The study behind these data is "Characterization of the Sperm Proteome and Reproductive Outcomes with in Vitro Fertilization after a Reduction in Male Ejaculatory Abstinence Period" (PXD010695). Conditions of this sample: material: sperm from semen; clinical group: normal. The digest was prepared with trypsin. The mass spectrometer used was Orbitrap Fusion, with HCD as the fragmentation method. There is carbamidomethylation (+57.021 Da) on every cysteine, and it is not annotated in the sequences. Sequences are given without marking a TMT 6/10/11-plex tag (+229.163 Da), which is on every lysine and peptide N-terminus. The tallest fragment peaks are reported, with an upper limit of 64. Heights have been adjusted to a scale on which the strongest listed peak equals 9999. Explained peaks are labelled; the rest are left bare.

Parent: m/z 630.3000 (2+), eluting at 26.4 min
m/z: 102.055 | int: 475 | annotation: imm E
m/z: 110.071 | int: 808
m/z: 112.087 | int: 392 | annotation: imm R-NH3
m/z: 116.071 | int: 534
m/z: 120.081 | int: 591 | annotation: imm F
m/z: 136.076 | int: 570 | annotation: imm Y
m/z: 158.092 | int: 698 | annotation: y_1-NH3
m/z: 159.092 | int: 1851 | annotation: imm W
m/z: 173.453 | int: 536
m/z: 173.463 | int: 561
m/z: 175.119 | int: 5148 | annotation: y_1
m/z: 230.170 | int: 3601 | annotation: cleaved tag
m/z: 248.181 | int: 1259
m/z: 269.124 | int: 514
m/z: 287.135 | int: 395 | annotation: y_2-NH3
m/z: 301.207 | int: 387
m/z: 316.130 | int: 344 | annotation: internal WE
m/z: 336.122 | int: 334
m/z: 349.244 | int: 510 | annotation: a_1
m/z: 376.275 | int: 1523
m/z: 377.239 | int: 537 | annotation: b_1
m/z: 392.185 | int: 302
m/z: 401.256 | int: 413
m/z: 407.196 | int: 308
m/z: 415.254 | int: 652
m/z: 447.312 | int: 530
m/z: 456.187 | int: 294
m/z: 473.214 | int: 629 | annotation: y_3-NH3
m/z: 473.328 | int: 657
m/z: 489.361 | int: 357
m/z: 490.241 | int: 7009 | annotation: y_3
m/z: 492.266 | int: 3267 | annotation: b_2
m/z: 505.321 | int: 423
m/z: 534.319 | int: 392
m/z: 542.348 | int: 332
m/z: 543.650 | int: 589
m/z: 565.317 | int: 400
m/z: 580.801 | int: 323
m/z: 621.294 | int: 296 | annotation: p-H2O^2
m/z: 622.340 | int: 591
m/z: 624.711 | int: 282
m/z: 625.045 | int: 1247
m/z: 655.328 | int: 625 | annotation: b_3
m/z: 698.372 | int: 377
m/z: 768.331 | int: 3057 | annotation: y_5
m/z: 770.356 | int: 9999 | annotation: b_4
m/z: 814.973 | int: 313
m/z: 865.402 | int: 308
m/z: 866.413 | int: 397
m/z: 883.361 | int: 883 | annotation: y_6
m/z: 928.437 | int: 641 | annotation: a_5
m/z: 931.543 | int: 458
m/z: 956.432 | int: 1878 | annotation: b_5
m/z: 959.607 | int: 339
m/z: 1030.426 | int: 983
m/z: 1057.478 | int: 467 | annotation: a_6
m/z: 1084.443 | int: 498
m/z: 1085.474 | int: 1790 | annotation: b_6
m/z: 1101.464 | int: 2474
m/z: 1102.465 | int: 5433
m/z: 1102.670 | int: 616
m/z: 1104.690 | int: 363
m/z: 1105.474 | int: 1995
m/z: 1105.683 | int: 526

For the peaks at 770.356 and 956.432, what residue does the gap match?
Spacing 186.076 -> tryptophan (W), residue mass 186.079.

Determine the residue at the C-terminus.
Arginine [R].

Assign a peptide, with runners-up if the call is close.
1. FDYDWER, 99%

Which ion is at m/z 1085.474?
What appears at m/z 1085.474 is b_6, namely the first 6 residues (FDYDWE), charge 1+.

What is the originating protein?
Ubiquitin carboxyl-terminal hydrolase 9X (USP9X, Q93008), residues 1800 to 1806; it is shared, with other genes numbering 1.

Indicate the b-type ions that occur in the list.
b1, b2, b3, b4, b5 and b6.